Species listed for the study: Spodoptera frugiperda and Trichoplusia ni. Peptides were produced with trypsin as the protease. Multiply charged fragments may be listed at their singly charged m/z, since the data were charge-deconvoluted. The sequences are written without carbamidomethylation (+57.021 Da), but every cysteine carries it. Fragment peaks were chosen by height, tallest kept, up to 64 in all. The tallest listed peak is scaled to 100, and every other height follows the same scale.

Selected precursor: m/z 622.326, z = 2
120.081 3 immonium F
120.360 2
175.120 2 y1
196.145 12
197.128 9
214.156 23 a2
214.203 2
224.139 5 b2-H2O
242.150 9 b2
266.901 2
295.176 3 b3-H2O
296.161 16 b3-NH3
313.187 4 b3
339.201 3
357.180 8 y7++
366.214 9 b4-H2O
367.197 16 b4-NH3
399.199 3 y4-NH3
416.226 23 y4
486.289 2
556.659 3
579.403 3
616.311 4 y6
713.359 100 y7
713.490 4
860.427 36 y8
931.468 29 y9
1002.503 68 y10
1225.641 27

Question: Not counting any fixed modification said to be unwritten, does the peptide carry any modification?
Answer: No modifications to list.

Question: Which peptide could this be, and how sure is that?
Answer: QIAAFPAEPGSR
ID confidence: 99%

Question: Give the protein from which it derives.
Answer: Rabenosyn-5 (LOC113508763, A0A7E5X350, Trichoplusia ni), residues 300 to 311.

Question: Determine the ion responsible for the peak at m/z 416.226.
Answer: m/z 416.226: y4, the last 4 residues (PGSR), charge 1+.

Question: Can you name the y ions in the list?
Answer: y1, y4, y6, y7, y8, y9 and y10.

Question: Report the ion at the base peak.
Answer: The peak at m/z 713.359 is y7: the last 7 residues (PAEPGSR), charge 1+.